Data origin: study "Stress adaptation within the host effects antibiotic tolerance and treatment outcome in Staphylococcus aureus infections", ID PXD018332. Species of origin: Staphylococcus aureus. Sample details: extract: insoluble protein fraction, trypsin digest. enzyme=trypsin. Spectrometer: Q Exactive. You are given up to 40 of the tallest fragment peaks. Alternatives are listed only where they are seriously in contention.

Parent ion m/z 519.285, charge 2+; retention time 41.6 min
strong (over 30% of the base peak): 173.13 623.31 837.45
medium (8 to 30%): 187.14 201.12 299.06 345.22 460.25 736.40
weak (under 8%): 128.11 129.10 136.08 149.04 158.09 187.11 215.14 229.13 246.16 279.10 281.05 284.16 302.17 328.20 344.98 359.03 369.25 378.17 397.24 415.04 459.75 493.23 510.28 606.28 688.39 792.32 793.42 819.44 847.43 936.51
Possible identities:
  TVTIYDVAR [high]
Modifications: none
Elemental formula: C46H76N12O15
Calculated monoisotopic mass: 1036.5553 Da
Share of listed intensity explained: 88%
Bond coverage: 7 of 8
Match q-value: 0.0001
Protein match: Catabolite control protein A (ccpA, P67655)
Species: Staphylococcus aureus
Measured neutral mass: 1036.555 Da
Stretches of unproven order: A8-R9
Identified fragments:
246.16: y2
345.22: y3
460.25: y4
623.31: y5
736.40: y6
837.45: y7
936.51: y8
201.12: b2
302.17: b3
158.09: y1-NH3
229.13: y2-NH3
328.20: y3-NH3
606.28: y5-NH3
819.44: y7-H2O
459.75: y8-H2O(2+)
284.16: b3-H2O
397.24: b4-H2O
173.13: a2
510.28: p-H2O(2+)
187.14: internal TI-CO
215.14: internal TI
279.10: internal YD
378.17: internal YDV
493.23: internal TIYD
136.08: immonium Y